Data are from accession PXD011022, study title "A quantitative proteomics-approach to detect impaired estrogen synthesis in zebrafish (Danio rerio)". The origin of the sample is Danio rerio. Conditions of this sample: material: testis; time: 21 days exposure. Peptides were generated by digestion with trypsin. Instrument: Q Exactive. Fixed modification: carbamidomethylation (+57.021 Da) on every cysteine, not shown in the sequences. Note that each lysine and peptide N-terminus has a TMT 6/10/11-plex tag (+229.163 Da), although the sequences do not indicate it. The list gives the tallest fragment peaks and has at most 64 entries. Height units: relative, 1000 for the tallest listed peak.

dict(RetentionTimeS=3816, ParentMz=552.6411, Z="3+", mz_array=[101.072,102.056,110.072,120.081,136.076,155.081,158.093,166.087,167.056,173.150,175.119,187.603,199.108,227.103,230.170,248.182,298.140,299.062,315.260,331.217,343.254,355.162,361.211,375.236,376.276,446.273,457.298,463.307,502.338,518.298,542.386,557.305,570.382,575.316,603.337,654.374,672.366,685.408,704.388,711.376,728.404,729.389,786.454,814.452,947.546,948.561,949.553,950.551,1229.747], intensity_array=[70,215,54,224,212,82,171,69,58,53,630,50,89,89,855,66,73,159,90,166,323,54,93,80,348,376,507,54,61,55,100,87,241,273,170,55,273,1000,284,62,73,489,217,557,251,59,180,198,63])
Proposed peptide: LNIDEIGPQ(deam)ALSR (prob. 0.99)
Mods: deamidation on Q9
Molecular formula: C69[13C]4H123N18[15N]O24
Theoretical neutral mass: 1654.9093 Da
Cleavages seen: 11 of 12
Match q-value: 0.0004
Precursor neutral mass: 1654.901 Da
Fragment matches: 102.056: imm. E, 155.081: internal GP, 158.093: y1-NH3, 175.119: y1, 199.108: internal PQ(deam)-CO, 227.103: internal PQ(deam), 230.170: tag ion, 298.140: internal PQ(deam)A, 315.260: a1, 343.254: b1, 355.162: internal GPQ(deam)A, 375.236: y3, 446.273: y4, 457.298: b2, 542.386: a3, 557.305: y5-H2O, 570.382: b3, 575.316: y5, 672.366: y6, 685.408: b4, 711.376: y7-H2O, 729.389: y7, 786.454: a5, 814.452: b5